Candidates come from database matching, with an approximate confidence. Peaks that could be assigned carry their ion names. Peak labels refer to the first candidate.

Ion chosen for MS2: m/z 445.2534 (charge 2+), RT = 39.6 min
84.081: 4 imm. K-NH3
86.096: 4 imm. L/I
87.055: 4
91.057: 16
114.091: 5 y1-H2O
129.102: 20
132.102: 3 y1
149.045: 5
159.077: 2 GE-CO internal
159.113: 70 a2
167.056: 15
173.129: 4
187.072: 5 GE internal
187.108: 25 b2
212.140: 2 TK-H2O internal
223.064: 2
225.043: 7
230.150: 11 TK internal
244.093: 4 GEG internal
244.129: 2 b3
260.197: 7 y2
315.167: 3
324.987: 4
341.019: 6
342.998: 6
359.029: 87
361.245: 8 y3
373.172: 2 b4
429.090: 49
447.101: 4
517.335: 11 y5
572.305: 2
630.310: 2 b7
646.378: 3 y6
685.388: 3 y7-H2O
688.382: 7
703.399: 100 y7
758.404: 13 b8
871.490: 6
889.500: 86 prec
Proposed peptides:
1. SVGEGVTKL: 99%
Formula: C38H68N10O14
Calculated mass: 888.4916 Da
Explained intensity: 60%
Bonds covered: 6 of 8
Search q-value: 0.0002
Protein match: Alcohol dehydrogenase class-3 (ADH5, P11766)
Protein positions: 75-83
Precursor neutral mass: 888.492 Da
Order not shown by the fragments: S1-V2, G5-V6

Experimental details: The sample analysed here came from Homo sapiens. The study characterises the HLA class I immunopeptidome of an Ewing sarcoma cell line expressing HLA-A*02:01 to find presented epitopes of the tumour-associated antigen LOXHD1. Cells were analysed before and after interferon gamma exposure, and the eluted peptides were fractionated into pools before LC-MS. Sample details: run type: fraction series; strain: SK-N-MC expressing HLA-A*02:01; material: cells; health: Ewing sarcoma; treatment: untreated; extract: HLA class I peptides (bb7.2 immunoprecipitation); fraction: 4. The workflow contained no protease digestion step. The spectra were recorded on Orbitrap Fusion.